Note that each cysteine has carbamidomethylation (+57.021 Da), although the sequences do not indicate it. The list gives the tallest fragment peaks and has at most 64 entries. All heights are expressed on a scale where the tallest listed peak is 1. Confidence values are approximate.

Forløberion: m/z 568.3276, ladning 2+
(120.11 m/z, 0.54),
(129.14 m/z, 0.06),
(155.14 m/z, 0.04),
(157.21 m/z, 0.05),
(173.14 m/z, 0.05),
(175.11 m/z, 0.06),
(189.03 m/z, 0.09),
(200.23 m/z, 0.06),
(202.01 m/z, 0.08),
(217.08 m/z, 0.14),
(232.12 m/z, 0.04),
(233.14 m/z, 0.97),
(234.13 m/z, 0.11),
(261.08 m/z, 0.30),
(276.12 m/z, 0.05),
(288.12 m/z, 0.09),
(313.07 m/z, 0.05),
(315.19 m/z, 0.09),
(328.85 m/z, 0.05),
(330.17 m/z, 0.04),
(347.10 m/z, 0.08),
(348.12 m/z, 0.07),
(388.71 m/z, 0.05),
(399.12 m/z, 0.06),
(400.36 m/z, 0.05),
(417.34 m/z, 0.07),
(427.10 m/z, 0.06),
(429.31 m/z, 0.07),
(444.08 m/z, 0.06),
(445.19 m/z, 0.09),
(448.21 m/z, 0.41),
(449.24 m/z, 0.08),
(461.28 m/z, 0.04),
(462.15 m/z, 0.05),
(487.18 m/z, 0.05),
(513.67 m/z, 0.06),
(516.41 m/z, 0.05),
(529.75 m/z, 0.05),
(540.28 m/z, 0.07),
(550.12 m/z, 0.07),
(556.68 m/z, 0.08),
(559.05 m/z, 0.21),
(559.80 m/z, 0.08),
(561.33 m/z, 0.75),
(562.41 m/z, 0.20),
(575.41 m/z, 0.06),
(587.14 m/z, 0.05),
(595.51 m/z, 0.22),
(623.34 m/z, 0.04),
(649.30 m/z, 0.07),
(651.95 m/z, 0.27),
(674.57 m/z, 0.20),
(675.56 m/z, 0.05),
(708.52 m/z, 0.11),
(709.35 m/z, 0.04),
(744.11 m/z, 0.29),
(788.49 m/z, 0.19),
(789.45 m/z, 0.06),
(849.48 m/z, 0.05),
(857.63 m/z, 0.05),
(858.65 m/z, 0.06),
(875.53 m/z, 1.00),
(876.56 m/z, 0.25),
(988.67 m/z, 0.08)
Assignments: y8 at 875.53, a2 at 233.14, y5 at 561.33, y4 at 448.21, b2 at 261.08, y8 isotope at 876.56, y5 isotope at 562.41, y6 at 674.57, y7 at 788.49, b4-17 at 445.19, y4 isotope at 449.24, y3 at 347.10, y9 at 988.67, y1 at 175.11, b7 at 789.45, b5 at 575.41, y2 at 276.12, b4 at 462.15, y6 isotope at 675.56
Candidate: FLSNLITATR (99%)
Calculated mass: 1134.6397 Da
Share of listed intensity explained: 55%
Cleavages seen: 9 of 9
Precursor neutral mass: 1134.641 Da
Order not shown by the fragments: none

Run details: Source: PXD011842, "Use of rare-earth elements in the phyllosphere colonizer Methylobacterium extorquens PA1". The sample material stems from Methylorubrum extorquens PA1. Recorded for this sample: strain: PA1; material: bacterial cells; setting: in planta (Arabidopsis thaliana phyllosphere). The protease here was trypsin. Fragment spectra were generated by HCD and measured on Orbitrap Fusion. Fragment tolerance: 0.5 m/z.